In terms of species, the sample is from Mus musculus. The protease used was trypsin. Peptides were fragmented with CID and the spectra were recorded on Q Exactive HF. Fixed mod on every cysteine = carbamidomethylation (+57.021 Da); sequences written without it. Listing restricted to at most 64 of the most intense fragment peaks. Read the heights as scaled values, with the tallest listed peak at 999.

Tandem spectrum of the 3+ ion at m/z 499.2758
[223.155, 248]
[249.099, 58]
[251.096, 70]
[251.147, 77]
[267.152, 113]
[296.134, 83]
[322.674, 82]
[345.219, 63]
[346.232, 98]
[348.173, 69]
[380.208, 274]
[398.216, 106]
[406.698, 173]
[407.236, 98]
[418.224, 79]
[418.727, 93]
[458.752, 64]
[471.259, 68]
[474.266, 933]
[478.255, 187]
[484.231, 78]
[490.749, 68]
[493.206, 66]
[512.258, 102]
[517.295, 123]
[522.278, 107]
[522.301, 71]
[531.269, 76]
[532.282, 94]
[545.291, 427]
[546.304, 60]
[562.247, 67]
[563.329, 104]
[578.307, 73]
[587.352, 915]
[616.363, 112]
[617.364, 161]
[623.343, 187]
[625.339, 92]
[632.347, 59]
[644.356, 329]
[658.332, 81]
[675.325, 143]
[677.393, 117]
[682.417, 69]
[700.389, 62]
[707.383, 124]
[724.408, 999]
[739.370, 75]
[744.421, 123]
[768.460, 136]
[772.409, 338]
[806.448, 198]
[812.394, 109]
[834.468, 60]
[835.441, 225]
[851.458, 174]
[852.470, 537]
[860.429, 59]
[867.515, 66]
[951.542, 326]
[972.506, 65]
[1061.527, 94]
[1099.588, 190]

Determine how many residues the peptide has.
12 amino acid residues.

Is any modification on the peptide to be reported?
No, none to report.

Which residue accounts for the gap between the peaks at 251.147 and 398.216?
The residue mass of phenylalanine (F) is 147.068, which matches the gap of 147.069.

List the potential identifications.
HIFFVQHIEAVR [99%]

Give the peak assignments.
{"a2": 223.155, "b2": 251.147, "y3": 345.219, "b3-H2O": 380.208, "b3": 398.216, "y7-NH3^2": 418.224, "y4": 474.266, "int. FVQH": 512.258, "a4": 517.295, "b4": 545.291, "y5": 587.352, "a5": 616.363, "y10^2": 623.343, "b5": 644.356, "y6-NH3": 707.383, "y6": 724.408, "a6": 744.421, "b6": 772.409, "y7-H2O": 834.468, "y7-NH3": 835.441, "y7": 852.470, "y8": 951.542}